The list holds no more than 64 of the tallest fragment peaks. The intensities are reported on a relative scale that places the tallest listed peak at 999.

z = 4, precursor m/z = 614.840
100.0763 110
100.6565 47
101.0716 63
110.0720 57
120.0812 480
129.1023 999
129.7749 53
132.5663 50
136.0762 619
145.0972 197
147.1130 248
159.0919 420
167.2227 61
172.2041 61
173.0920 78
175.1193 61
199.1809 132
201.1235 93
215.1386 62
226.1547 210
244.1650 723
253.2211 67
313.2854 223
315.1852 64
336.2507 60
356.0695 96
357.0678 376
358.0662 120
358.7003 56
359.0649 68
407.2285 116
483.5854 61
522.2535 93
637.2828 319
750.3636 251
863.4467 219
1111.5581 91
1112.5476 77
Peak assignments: 101.0716 = immonium Q, 120.0812 = immonium F, 129.1023 = y1-18, 136.0762 = immonium Y, 145.0972 = a2, 147.1130 = y1, 159.0919 = immonium W, 173.0920 = b2, 226.1547 = y2-18, 244.1650 = y2, 407.2285 = y3, 522.2535 = y4, 637.2828 = y5, 750.3636 = y6, 863.4467 = y7, 1111.5581 = b9
Peptide call: ATWKSNYFLKIIQLLDDYPK (prob. 0.90)
Modifications: none
Formula: C118H178N26O31
Backbone bonds with an ion: 9 of 19
Precursor neutral mass: 2455.331 Da

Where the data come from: The material is from Homo sapiens. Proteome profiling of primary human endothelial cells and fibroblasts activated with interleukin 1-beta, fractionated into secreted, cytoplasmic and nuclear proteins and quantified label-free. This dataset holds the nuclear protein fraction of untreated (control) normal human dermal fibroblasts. Peptides were produced with trypsin as the protease. The technique used to fragment the peptides was HCD.